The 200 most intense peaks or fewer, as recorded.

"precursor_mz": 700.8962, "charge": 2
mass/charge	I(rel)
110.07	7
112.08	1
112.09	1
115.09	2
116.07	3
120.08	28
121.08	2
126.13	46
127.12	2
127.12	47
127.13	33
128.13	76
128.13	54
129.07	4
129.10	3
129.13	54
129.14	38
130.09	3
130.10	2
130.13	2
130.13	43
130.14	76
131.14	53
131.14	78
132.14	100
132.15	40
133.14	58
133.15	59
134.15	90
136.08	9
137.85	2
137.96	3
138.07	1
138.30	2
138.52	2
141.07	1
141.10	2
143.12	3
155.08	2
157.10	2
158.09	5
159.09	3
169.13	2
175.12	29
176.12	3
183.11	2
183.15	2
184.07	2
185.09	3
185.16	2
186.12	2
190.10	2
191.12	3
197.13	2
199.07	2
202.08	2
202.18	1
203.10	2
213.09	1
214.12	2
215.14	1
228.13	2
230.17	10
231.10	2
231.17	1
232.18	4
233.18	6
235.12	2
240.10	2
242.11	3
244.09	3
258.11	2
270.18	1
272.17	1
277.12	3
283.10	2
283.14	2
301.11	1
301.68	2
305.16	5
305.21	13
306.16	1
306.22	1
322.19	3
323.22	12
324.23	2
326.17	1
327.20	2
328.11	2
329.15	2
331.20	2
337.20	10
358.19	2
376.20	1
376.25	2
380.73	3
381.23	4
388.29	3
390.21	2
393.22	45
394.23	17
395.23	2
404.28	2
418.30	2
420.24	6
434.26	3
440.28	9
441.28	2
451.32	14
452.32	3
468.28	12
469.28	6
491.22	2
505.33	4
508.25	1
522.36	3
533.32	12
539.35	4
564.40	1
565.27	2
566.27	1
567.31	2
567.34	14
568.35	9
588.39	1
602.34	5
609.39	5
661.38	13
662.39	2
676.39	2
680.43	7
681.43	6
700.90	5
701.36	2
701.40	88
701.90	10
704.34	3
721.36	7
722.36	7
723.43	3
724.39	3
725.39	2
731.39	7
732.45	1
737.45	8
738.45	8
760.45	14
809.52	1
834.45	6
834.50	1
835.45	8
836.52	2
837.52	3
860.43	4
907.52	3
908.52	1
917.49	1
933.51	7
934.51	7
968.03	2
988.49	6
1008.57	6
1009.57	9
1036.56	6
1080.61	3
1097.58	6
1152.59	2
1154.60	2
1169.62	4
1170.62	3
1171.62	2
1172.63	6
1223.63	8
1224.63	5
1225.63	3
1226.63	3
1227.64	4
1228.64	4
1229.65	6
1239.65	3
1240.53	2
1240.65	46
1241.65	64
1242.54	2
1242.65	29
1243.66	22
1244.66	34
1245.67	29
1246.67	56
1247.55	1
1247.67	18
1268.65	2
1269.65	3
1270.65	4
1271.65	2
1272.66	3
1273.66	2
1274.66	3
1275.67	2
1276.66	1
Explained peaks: 175.12 is y1+ | 322.19 is y2+ | 393.22 is y3+ | 508.25 is y4+ | 565.27 is y5+ | 283.14 is y5++ | 721.36 is y7+ | 834.45 is y8+ | 933.51 is y9+ | 468.28 is b1+ | 567.34 is b2+ | 680.43 is b3+ | 737.45 is b4+ | 836.52 is b5+ | 1008.57 is b7+ | 158.09 is y1-NH3+ | 305.16 is y2-NH3+ | 376.20 is y3-NH3+ | 491.22 is y4-NH3+ | 704.34 is y7-NH3+ | 440.28 is a1+ | 539.35 is a2+ | 700.90 is p++ | 214.12 is int GVG | 244.09 is int GDA | 270.18 is int VIG | 327.20 is int IGVG | 329.15 is int GVGD | 112.09 is immonium R-NH3 | 120.08 is immonium F | 136.08 is immonium Y | 305.21 is intact tag | 126.13 is tag reporter | 127.12 is tag reporter | 127.12 is tag reporter | 127.13 is tag reporter | 128.13 is tag reporter | 128.13 is tag reporter | 129.13 is tag reporter | 129.14 is tag reporter | 130.13 is tag reporter | 130.13 is tag reporter | 130.14 is tag reporter | 131.14 is tag reporter | 131.14 is tag reporter | 132.14 is tag reporter | 132.15 is tag reporter | 133.14 is tag reporter | 133.15 is tag reporter | 134.15 is tag reporter | 121.08 is immonium F isotope | 176.12 is y1+ isotope | 306.16 is y2-NH3+ isotope | 306.22 is intact tag isotope | 394.23 is y3+ isotope | 395.23 is y3+ 2nd isotope | 441.28 is a1+ isotope | 469.28 is b1+ isotope | 568.35 is b2+ isotope | 681.43 is b3+ isotope | 934.51 is y9+ isotope
Top candidate: [+304.2071]-YVIGVGDAFR (confidence 0.99)
Molecular formula: C59[13C]7H102N14[15N]2O17
Cleavages seen: 9 of 9
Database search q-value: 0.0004
Measured neutral mass: 1399.778 Da
Stretches of unproven order: none

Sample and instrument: Material from Homo sapiens was analysed. Cleaved with trypsin. Instrument: Orbitrap Exploris 480; fragmentation: HCD.